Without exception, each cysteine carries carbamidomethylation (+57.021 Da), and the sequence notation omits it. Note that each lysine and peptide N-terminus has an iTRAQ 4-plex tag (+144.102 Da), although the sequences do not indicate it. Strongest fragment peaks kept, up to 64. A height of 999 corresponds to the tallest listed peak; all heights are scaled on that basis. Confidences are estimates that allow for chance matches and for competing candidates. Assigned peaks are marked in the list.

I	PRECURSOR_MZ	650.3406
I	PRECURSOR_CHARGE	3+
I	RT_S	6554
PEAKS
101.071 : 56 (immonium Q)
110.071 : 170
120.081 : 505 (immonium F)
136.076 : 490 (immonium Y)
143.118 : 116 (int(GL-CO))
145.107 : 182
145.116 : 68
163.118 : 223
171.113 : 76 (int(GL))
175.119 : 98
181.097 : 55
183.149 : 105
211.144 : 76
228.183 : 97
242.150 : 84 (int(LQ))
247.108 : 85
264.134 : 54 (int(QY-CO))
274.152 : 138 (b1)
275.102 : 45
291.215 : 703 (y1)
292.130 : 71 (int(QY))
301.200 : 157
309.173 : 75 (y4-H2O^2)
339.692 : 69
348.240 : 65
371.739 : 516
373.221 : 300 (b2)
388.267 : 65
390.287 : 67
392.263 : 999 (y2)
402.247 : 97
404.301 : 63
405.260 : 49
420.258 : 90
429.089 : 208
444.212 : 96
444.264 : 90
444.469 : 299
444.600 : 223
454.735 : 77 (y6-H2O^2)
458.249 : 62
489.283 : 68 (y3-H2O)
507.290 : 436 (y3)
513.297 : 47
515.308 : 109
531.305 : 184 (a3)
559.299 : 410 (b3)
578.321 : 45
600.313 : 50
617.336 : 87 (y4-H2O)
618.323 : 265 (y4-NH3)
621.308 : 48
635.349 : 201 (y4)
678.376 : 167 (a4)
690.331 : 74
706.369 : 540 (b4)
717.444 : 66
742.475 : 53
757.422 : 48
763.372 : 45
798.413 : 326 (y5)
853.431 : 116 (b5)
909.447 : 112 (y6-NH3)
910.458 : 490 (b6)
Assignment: EVWFFGLQYQDTK
Reliability: secure, 99%
Modifications: only the fixed ones
Formula: C88[13C]6H133N19[15N]2O24
Calculated monoisotopic mass: 1947.9974 Da
Intensity explained: 64%
Cleavages seen: 11 of 12
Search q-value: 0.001

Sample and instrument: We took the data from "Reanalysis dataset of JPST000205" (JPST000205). The material is from Homo sapiens. Conditions of this sample: strain: HCT116; material: cells; health: colorectal cancer; itraq mix: metastatic clone (116, 117) vs non-metastatic parent clone (114, 115). enzyme=trypsin. Mass spectrometer: LTQ Orbitrap Velos.